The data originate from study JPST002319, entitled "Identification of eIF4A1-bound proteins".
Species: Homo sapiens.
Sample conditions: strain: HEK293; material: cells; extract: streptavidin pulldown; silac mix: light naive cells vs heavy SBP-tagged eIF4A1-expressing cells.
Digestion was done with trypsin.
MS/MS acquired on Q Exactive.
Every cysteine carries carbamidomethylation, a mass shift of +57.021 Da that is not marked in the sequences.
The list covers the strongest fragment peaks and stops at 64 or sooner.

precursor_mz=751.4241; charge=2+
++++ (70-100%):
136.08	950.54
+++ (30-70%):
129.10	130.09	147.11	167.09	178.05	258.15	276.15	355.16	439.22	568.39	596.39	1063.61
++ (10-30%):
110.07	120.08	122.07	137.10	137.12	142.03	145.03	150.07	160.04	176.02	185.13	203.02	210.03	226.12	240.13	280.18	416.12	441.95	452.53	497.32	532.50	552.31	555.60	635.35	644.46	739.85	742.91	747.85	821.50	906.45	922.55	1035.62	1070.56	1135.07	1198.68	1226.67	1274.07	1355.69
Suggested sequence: RILNVPQELYEK
ID confidence: 0.99
Elemental formula: C68H112N18O20
Error: +2.4 ppm
Explained intensity: 57%
Cleavages seen: 7 of 11
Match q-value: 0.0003
Taxon: Homo sapiens
Neutral mass: 1500.834 Da
Stretches of unproven order: R1-N4, P6-Q7
Peaks accounted for: 129.10 = y1-H2O+ | 130.09 = y1-NH3+ | 136.08 = imm. Y | 147.11 = y1+ | 226.12 = internal PQ | 258.15 = y2-H2O+ | 276.15 = y2+ | 355.16 = internal PQE | 439.22 = y3+ | 497.32 = b4+ | 552.31 = y4+ | 568.39 = a5+ | 596.39 = b5+ | 742.91 = precursor-NH3++ | 821.50 = b7+ | 906.45 = y7+ | 922.55 = a8+ | 950.54 = b8+ | 1063.61 = b9+ | 1226.67 = b10+